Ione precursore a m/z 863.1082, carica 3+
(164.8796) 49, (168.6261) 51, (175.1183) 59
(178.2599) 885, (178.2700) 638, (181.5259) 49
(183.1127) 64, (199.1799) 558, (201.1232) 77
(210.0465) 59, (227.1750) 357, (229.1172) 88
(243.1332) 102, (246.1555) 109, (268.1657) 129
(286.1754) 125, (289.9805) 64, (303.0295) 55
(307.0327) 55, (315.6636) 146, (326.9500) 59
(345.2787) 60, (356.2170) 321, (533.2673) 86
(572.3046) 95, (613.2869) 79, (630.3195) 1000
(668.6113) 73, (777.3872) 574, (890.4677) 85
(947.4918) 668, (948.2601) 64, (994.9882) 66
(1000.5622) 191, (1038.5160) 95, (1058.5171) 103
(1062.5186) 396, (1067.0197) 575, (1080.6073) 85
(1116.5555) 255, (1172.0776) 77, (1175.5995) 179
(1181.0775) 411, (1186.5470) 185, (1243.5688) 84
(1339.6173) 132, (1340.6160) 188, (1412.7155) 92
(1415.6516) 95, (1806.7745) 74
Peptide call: LLEVGSERPVSC[+71.0371]ALDGLFPASEAR
Reliability: likely
Observed mass: 2586.303 Da
Explained peaks: 630.3195: y6; 947.4918: y9; 1067.0197: y20^2; 777.3872: y7; 199.1799: a2; 1181.0775: y22^2; 1062.5186: y10; 227.1750: b2; 356.2170: b3; 1116.5555: y21^2; 1175.5995: y11; 315.6636: y6^2; 246.1555: y2; 1058.5171: y20-17^2; 243.1332: int(LE); 1038.5160: y19^2; 1412.7155: b13; 229.1172: int(EV); 533.2673: y5; 890.4677: y8; 1080.6073: b10; 613.2869: y6-17; 1172.0776: y22-18^2; 201.1232: int(EV-28); 994.9882: y18^2; 175.1183: y1

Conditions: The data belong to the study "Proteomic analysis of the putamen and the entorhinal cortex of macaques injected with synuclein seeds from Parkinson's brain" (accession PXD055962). Recorded for this sample: organism: Papio (baboon). The sample was digested using trypsin. Instrument: Orbitrap Fusion Lumos, HCD.